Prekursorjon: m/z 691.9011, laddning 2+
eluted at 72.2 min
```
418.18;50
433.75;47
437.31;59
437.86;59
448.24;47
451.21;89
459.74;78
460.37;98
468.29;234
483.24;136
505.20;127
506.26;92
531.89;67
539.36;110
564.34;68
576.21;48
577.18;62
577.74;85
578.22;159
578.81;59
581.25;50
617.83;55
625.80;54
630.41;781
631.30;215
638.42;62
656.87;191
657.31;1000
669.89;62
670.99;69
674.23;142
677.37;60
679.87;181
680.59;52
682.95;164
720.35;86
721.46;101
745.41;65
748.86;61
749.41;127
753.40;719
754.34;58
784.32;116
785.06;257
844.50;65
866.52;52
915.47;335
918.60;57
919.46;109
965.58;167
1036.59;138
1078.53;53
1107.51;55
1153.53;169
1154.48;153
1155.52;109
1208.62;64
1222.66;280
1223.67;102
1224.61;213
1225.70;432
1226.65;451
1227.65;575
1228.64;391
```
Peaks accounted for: {"y4": 418.18, "y6": 630.41, "y7": 745.41, "y8": 844.50, "y9": 915.47, "b1": 468.29, "b2": 539.36, "b3": 638.42, "b4": 753.40, "b5": 866.52, "b6": 965.58, "b7": 1036.59, "b8": 1107.51, "b9": 1208.62, "precursor-H2O++": 682.95, "y6 13C": 631.30, "b4 13C": 754.34}
Putative peptide: (+304.21)-YAVDLVAATR
Probability: 0.99
Competing matches: none
PTMs: a TMTpro tag on the N-terminus
Chemical formula: C56[13C]7H104N14[15N]2O18
Calculated mass: 1381.7890 Da
Backbone bonds with an ion: 9 of 9
Protein match: MoxR-like ATPase (KY5_2074, A0A291Q658)
Species: Streptomyces formicae
Stretches of unproven order: none

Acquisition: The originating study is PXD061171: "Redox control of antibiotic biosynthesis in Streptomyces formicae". The sample was sourced from Streptomyces formicae. Recorded for this sample: material: whole-cell biomass; medium: SFM agar; time: 5 days growth. Enzyme: trypsin. Acquisition: CID on Orbitrap Eclipse. Fragments were measured at unit resolution, so match them within 0.5 m/z.